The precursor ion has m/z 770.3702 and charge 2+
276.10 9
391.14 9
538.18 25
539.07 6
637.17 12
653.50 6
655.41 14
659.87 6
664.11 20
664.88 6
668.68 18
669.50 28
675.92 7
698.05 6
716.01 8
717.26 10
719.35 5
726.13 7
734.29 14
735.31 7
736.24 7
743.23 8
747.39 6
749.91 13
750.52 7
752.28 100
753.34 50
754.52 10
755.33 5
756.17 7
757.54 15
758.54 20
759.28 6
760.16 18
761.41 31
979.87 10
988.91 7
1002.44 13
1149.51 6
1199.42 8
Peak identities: 761.41 is precursor-H2O 2+; 538.18 is y4; 664.11 is y11 2+; 655.41 is y11-H2O 2+; 1002.44 is b9; 637.17 is y5; 276.10 is y2; 391.14 is y3; 1199.42 is y10; 539.07 is y4 iso1; 1149.51 is b10
Ranked matches: {"VIQC(mmts)ADNLVFDTR": "99%"}
Molecular formula: C65H106N18O21S2; Calculated mass: 1538.7221 Da; Precursor mass error: +2.4 ppm; Intensity explained: 27%; Backbone bonds with an ion: 6 of 12; Protein match: Chitin-binding type-2 domain-containing protein (C39D10.7, Q18529); Measured neutral mass: 1538.726 Da

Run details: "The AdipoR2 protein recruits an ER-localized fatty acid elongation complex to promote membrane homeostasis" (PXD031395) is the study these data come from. Organisms in this study: Caenorhabditis elegans and Homo sapiens. Sample details: material: whole worms; genotype: HA::PAQR-2 (endogenous tag); extract: anti-HA immunoprecipitate; method: Orbitrap Fusion, CID ion trap. The peptides result from digestion with trypsin. Frag. method: CID. The fragment scans are low resolution (about ±0.5 m/z).